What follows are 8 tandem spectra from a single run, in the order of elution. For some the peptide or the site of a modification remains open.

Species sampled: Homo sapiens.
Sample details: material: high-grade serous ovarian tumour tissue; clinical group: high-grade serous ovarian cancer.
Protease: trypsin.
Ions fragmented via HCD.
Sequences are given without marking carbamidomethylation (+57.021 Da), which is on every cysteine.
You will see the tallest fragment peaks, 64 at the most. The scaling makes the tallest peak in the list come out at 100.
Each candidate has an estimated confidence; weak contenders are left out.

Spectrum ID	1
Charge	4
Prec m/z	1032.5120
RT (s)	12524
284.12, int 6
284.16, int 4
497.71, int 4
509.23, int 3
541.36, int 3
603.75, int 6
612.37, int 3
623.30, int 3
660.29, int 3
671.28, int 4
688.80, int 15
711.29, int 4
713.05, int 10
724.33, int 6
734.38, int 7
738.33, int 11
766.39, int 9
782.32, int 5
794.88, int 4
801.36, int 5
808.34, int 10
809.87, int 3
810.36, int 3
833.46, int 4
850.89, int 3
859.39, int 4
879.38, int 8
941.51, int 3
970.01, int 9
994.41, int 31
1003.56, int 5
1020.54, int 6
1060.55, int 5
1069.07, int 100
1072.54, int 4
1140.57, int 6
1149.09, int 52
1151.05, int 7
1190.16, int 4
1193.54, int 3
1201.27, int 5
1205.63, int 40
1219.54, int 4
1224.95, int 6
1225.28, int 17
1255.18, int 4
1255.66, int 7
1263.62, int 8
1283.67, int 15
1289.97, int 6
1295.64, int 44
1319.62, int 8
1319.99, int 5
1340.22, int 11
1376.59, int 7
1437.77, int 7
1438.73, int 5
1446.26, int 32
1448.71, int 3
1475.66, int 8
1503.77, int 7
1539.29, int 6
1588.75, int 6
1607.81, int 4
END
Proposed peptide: (carb)-KAPDAGGCLHADPDLGVLCPTGCQLQEALLQQERPIR
Confidence: 98%
Alternative assignments: n/a
Molecular formula: C173H284N54O57S3
Theoretical neutral mass: 4126.0147 Da
Precursor mass error: +1.0 ppm
Bonds covered: 18 of 36
Protein match: Fibrinogen beta chain (FGB, P02675)
Species: Homo sapiens
Residues whose order the peaks leave open: K1-A2, P3-D4, G6-L9, P13-D14, C23-E27, A28-E33, R34-R37
Peak identities:
541.36  y4
612.37  y10++
941.51  y15++
970.01  y16++
1020.54  y17++
1069.07  y18++
713.05  y18+++
1149.09  y19++
766.39  y19+++
1205.63  y20++
1283.67  y22++
1340.22  y23++
1446.26  y25++
1503.77  y26++
1539.29  y27++
1607.81  y28++
1201.27  y32+++
1224.95  y33+++
1295.64  y35+++
809.87  b16++
859.39  b17++
1060.55  y18-NH3++
1140.57  y19-NH3++
509.23  b5-NH3
782.32  b8-H2O
801.36  b16-NH3++
850.89  b17-NH3++
284.12  int(APD)
1225.28  y33+++ M+1

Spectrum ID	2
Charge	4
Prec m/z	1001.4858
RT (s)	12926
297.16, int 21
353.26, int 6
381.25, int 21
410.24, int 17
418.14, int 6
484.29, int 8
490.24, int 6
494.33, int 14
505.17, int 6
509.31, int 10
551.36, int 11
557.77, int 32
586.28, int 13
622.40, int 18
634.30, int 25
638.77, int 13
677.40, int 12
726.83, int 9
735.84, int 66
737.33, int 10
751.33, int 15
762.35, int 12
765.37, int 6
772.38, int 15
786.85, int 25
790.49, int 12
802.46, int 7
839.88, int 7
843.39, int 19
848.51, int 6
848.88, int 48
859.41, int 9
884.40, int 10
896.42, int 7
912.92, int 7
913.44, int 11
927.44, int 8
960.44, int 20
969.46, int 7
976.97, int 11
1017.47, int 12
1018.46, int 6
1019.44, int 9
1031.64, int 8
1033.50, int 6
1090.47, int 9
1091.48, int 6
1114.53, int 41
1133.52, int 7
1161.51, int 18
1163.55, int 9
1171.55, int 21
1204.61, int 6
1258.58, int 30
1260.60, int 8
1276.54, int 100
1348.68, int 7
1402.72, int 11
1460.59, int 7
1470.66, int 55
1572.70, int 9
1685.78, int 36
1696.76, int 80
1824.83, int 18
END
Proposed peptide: VRLDCGASCAADPGAALPAVLLGAPEPDSGPGPTQGSWER
Confidence: 99%
Alternative assignments: n/a
Molecular formula: C170H268N50O58S2
Theoretical neutral mass: 4001.9000 Da
Precursor mass error: +3.5 ppm
Bonds covered: 24 of 39
Protein match: Prolyl 3-hydroxylase 3 (P3H3, Q8IVL6)
Species: Homo sapiens
Residues whose order the peaks leave open: V1-D4, C5-A7, P13-A15, P18-A19, P25-E26, P27-D28, G32-T34, G36-S37, W38-R40
Peak identities:
490.24  y3
634.30  y5
762.35  y6
1017.47  y9
1114.53  y10
557.77  y10++
1171.55  y11
586.28  y11++
1258.58  y12
1470.66  y14
735.84  y14++
1696.76  y16
848.88  y16++
884.40  y17++
1824.83  y18
912.92  y18++
969.46  y19++
484.29  b4
772.38  b7
859.41  b8
1019.44  b9
1090.47  b10
1161.51  b11
1276.54  b12
638.77  b12++
751.33  b15++
1572.70  b16
786.85  b16++
1685.78  b17
843.39  b17++
927.44  b19++
976.97  b20++
1033.50  b21++
726.83  y14-H2O++
839.88  y16-H2O++
1133.52  a11
297.16  int(PGAA)
381.25  int(LPAV)
410.24  int(PGAAL)
418.14  int(CAAD)
494.33  int(PAVLL)
551.36  int(PAVLLG)

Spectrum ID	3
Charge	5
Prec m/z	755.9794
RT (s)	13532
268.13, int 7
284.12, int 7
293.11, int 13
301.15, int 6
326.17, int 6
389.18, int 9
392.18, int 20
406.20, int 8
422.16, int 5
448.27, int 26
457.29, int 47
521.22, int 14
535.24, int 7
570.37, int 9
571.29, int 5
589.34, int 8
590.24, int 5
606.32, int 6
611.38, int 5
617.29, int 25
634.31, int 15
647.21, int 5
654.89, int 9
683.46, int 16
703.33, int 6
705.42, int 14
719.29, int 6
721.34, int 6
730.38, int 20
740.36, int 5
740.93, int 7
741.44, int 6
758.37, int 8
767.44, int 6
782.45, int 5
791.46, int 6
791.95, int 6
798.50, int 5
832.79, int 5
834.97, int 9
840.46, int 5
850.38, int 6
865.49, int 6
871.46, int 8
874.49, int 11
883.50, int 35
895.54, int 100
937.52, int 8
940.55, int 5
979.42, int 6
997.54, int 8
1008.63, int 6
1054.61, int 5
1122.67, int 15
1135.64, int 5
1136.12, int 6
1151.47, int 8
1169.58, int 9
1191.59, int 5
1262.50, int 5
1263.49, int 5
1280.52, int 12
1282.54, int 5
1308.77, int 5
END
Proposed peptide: VEYELSEEGDEPQYLDLPSTATSVNIPDLLPGRK picked at isotope +1
Confidence: 90%
Alternative assignments: n/a
Molecular formula: C166H260N40O60
Theoretical neutral mass: 3773.8523 Da
Bonds covered: 23 of 33
Protein match: Fibronectin (FN1, P02751)
Species: Homo sapiens
Residues whose order the peaks leave open: V1-Y3, G9-D10, P12-Q13, Y14-L15, D16-L17, P27-D28, P31-K34
Peak identities:
457.29  y4
570.37  y5
683.46  y6
895.54  y8
448.27  y8++
1008.63  y9
1122.67  y10
611.38  y11++
1308.77  y12
654.89  y12++
705.42  y13++
740.93  y14++
791.46  y15++
834.97  y16++
883.50  y17++
589.34  y17+++
997.54  y19++
1135.64  y21++
392.18  b3
521.22  b4
634.31  b5
721.34  b6
850.38  b7
979.42  b8
1151.47  b10
1280.52  b11
782.45  y15-H2O++
874.49  y17-H2O++
703.33  b6-H2O
1262.50  b11-H2O
293.11  int(EY)
301.15  int(SVN)
326.17  int(DLP)
389.18  int(PQY)
406.20  int(YEL)
422.16  int(EYE)
535.24  int(EYEL)
617.29  int(PQYLD)
730.38  int(PQYLDL)
1263.49  b11-H2O M+1

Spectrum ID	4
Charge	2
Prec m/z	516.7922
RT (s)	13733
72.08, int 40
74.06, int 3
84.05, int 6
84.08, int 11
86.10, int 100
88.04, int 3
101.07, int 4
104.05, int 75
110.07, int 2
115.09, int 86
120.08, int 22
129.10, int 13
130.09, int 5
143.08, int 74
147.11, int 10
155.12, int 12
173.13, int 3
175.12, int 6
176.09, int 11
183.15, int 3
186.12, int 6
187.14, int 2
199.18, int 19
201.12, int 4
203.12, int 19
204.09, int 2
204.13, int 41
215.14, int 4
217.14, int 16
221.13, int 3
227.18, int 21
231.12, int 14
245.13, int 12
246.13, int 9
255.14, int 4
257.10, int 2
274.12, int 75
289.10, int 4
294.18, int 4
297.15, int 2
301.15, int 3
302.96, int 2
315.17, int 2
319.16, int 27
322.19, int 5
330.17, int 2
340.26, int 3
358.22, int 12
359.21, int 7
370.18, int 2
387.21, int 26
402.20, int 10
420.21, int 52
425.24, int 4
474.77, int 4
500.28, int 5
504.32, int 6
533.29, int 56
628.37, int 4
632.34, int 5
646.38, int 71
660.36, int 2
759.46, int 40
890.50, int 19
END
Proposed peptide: (carb)-VMILITDGK
Confidence: 99%
Alternative assignments: n/a
Molecular formula: C45H81N11O14S
Theoretical neutral mass: 1031.5685 Da
Precursor mass error: +1.3 ppm
Bonds covered: 8 of 8
Protein match: Collagen alpha-1(XII) chain (COL12A1, Q99715)
Species: Homo sapiens
Residues whose order the peaks leave open: none
Peak identities:
147.11  y1
204.13  y2
319.16  y3
420.21  y4
533.29  y5
646.38  y6
759.46  y7
890.50  y8
143.08  b1
274.12  b2
387.21  b3
129.10  y1-H2O
130.09  y1-NH3
186.12  y2-H2O
301.15  y3-H2O
402.20  y4-H2O
628.37  y6-H2O
115.09  a1
246.13  a2
359.21  a3
187.14  int(IT-CO)
199.18  int(IL-CO)
215.14  int(IT)
217.14  int(MI-CO)
227.18  int(IL)
245.13  int(MI)
330.17  int(ITD)
340.26  int(ILI)
358.22  int(MIL)
72.08  imm V
74.06  imm T
84.08  imm K-NH3
86.10  imm L/I
88.04  imm D
104.05  imm M

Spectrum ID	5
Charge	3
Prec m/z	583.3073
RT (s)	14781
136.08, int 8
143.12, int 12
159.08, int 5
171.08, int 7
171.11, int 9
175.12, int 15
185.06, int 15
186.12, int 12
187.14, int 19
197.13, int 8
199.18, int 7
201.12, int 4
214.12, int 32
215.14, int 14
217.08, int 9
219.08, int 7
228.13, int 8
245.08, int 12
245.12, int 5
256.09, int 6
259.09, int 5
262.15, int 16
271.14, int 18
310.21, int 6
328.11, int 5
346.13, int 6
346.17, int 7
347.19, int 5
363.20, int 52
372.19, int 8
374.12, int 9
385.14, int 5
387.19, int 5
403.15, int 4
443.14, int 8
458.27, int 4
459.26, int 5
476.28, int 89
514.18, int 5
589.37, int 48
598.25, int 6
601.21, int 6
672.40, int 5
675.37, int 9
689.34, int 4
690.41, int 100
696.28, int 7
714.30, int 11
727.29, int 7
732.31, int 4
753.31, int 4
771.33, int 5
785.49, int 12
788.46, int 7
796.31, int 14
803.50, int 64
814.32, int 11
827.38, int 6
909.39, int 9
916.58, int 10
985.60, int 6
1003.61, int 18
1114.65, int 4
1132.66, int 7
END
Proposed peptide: (carb)-GLGTDEESILTLLTSR
Confidence: 99%
Alternative assignments: n/a
Molecular formula: C73H126N20O29
Theoretical neutral mass: 1746.9000 Da
Precursor mass error: +0.1 ppm
Bonds covered: 13 of 15
Protein match: Annexin A5 (ANXA5, P08758)
Species: Homo sapiens
Residues whose order the peaks leave open: G1-L2, D5-E6
Peak identities:
175.12  y1
262.15  y2
363.20  y3
476.28  y4
589.37  y5
690.41  y6
803.50  y7
916.58  y8
1003.61  y9
1132.66  y10
214.12  b2
271.14  b3
372.19  b4
245.12  y2-NH3
346.17  y3-NH3
458.27  y4-H2O
459.26  y4-NH3
672.40  y6-H2O
785.49  y7-H2O
985.60  y9-H2O
1114.65  y10-H2O
598.25  b6-H2O
727.29  b7-H2O
814.32  b8-H2O
186.12  a2
143.12  int(LG-CO)
159.08  int(GT)
171.11  int(LG)
187.14  int(LT-CO)
197.13  int(LT-H2O)
201.12  int(SI)
215.14  int(LT)
217.08  int(TD)
245.08  int(DE)
259.09  int(EE)
328.11  int(TDE-H2O)
346.13  int(TDE)
374.12  int(DEE)
387.19  int(LGTD)
403.15  int(GTDE)

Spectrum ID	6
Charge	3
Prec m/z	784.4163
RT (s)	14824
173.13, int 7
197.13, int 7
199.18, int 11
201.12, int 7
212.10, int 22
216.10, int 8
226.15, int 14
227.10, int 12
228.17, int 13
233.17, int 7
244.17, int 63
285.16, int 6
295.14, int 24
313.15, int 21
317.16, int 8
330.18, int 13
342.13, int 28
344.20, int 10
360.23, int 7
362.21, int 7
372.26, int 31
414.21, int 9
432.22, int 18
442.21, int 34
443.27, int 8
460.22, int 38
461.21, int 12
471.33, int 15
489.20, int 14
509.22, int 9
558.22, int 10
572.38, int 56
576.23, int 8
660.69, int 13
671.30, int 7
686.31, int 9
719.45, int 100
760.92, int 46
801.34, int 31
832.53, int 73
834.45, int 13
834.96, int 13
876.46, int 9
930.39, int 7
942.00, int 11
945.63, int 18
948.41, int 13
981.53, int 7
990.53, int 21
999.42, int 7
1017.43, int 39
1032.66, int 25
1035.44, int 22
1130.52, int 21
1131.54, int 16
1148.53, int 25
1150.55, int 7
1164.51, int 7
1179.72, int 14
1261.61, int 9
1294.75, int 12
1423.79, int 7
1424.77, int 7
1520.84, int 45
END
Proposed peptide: (pyro)-QLFPGGTFPEDFSILFTVKPK
Confidence: 99%
Alternative assignments: n/a
Molecular formula: C115H167N23O30
Theoretical neutral mass: 2350.2249 Da
Precursor mass error: +0.9 ppm
Bonds covered: 12 of 20
Protein match: Collagen alpha-1(XI) chain (COL11A1, P12107)
Species: Homo sapiens
Residues whose order the peaks leave open: Q1-F3, G5-F8, F12-I14, P20-K21
Peak identities:
244.17  y2
372.26  y3
471.33  y4
572.38  y5
719.45  y6
360.23  y6++
832.53  y7
1179.72  y10
1294.75  y11
1423.79  y12
1520.84  y13
760.92  y13++
942.00  y17++
990.53  y18++
660.69  y18+++
226.15  y2-H2O
876.46  y15-NH3++
981.53  y18-H2O++
197.13  a2
344.20  a3
173.13  int(SI-CO)
201.12  int(SI)
212.10  int(PGG)
216.10  int(GGT)
227.10  int(PE)
228.17  int(VK)
313.15  int(PGGT)
342.13  int(PED)
362.21  int(LFT)
460.22  int(PGGTF)
489.20  int(FPED)

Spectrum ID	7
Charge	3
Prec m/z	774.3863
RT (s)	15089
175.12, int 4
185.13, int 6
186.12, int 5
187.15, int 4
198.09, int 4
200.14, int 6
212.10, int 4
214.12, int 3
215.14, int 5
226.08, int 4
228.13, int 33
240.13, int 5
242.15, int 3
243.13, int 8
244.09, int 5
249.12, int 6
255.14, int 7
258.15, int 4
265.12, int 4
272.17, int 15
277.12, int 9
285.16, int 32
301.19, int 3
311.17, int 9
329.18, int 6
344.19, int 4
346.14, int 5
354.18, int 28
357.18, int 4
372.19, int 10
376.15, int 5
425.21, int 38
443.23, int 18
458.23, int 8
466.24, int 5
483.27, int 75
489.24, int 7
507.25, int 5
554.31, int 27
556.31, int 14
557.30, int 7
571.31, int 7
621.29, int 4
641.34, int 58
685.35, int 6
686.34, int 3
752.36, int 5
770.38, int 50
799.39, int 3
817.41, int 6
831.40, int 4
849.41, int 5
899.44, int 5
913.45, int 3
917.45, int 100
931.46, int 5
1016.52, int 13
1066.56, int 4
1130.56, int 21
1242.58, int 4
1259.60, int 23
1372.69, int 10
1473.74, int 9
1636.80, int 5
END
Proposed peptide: (carb)-ALGSAIEYTIENVFESAPNPR
Confidence: 99%
Alternative assignments: n/a
Molecular formula: C102H157N27O35
Theoretical neutral mass: 2320.1335 Da
Precursor mass error: +1.5 ppm
Bonds covered: 18 of 20
Protein match: Collagen alpha-3(VI) chain (COL6A3, P12111)
Species: Homo sapiens
Residues whose order the peaks leave open: A1-L2, P18-N19
Peak identities:
175.12  y1
272.17  y2
483.27  y4
554.31  y5
641.34  y6
770.38  y7
917.45  y8
1016.52  y9
1130.56  y10
1259.60  y11
1372.69  y12
1473.74  y13
1636.80  y14
228.13  b2
285.16  b3
372.19  b4
443.23  b5
556.31  b6
685.35  b7
255.14  y2-NH3
466.24  y4-NH3
752.36  y7-H2O
899.44  y8-H2O
1242.58  y11-NH3
354.18  b4-H2O
425.21  b5-H2O
931.46  b9-H2O
200.14  a2
344.19  a4
185.13  int(AI)
186.12  int(NV-CO)
187.15  int(TI-CO)
212.10  int(PN)
214.12  int(NV)
215.14  int(TI)
226.08  int(EN-H2O)
240.13  int(LGS-H2O)
243.13  int(IE)
244.09  int(EN)
249.12  int(FE-CO)
258.15  int(LGS)
265.12  int(YT)
277.12  int(FE)
329.18  int(LGSA)
357.18  int(IEN)
458.23  int(TIEN)
507.25  int(IEYT)

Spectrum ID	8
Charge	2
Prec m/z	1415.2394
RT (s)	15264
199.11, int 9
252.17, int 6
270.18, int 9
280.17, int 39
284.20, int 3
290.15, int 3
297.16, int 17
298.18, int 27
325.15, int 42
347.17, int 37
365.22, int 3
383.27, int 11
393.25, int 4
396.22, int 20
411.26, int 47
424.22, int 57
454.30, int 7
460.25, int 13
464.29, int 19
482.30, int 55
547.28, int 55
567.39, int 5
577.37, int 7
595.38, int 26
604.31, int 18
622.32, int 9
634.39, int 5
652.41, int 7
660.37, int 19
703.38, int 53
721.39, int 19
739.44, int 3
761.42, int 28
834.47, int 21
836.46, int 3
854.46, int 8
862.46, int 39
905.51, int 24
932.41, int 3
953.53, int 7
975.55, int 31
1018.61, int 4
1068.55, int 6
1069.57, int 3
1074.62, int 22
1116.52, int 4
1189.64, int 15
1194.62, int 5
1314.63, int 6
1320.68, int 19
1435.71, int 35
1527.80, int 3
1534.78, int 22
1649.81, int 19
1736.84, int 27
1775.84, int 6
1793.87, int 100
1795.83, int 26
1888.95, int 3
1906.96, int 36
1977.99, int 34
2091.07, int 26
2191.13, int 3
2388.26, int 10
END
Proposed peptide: Q(deam)NVVPTVLALGSDVDMDVLTTLSLGDR
Confidence: 65%
Alternative assignments: QNVVPTVLALGSDVDMDVLTTLSLGDR picked at isotope +1 [30%]
A deamidated peptide is hard to tell from a heavier isotope of the unmodified one.
Protein match: Collagen alpha-2(VI) chain (COL6A2, P12110)
Species: Homo sapiens
Peak identities (best match):
290.15  y2
347.17  y3
460.25  y4
547.28  y5
660.37  y6
761.42  y7
862.46  y8
975.55  y9
1074.62  y10
1189.64  y11
1320.68  y12
1435.71  y13
1534.78  y14
1649.81  y15
1736.84  y16
1793.87  y17
1906.96  y18
1977.99  y19
2091.07  y20
2388.26  y23
1194.62  y23++
1775.84  y17-H2O
1888.95  y18-H2O
325.15  b3-H2O
424.22  b4-H2O
622.32  b6-H2O
721.39  b7-H2O
834.47  b8-H2O
905.51  b9-H2O
199.11  int(PT)
280.17  int(VPT-H2O)
284.20  int(VLA)
298.18  int(VPT)
411.26  int(PTVL)
482.30  int(PTVLA)
595.38  int(PTVLAL)